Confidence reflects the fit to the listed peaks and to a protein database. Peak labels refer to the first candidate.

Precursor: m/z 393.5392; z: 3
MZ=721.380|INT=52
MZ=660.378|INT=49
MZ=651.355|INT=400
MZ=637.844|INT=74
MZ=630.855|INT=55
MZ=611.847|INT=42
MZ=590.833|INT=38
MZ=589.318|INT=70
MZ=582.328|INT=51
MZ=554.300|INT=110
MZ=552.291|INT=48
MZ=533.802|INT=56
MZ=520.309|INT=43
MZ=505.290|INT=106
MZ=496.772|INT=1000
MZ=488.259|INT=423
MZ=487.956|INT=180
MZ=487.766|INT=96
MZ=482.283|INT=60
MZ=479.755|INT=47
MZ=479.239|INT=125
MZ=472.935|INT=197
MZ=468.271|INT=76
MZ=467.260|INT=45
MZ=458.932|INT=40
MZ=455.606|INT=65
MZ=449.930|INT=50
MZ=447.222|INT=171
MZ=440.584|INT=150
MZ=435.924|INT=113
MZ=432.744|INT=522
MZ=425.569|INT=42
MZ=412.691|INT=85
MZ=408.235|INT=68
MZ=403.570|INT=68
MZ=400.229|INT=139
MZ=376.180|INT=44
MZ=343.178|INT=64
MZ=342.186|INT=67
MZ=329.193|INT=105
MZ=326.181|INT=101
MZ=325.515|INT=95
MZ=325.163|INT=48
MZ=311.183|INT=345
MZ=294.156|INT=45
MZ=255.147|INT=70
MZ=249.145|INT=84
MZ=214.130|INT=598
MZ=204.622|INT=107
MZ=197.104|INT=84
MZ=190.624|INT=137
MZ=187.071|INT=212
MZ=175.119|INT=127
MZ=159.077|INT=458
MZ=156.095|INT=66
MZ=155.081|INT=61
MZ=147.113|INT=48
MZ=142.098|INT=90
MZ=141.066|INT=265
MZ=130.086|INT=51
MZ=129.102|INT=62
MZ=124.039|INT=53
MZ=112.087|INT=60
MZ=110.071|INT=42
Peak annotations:
- y1 +R, 175.12
- y3 +GP, 329.19
- y4 +A, 400.23
- y5^2 +P, 249.15
- y6 +G, 554.30
- y7 +P, 651.36
- y7^2, 326.18
- y9^2 +GR, 432.74
- y10^2 +Q, 496.77
- b2 +GE, 187.07
- y2-NH3, 255.15
- y3-H2O, 311.18
- y10-NH3^2, 488.26
- y11-H2O^2, 552.29
- a2, 159.08
- internal PG, 155.08
- internal GR, 214.13
- internal QGR, 342.19
- internal RPGP, 408.24
- imm. R-NH3, 112.09
Likeliest peptide: GEQGRPGPAGPR (prob. 99%)
Monoisotopic mass: 1177.5952 Da
Precursor mass error: +0.5 ppm
Intensity explained: 58%
Backbone bonds with an ion: 8 of 11
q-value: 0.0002
Taxon: Bos taurus
Measured neutral mass: 1177.596 Da

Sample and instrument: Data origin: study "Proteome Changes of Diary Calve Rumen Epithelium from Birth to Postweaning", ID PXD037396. Taxon: Bos taurus. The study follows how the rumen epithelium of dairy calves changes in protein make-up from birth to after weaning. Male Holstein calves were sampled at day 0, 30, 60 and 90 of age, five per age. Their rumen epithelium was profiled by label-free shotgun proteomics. Enzyme used for proteolysis: trypsin. Setup: Q Exactive HF, HCD.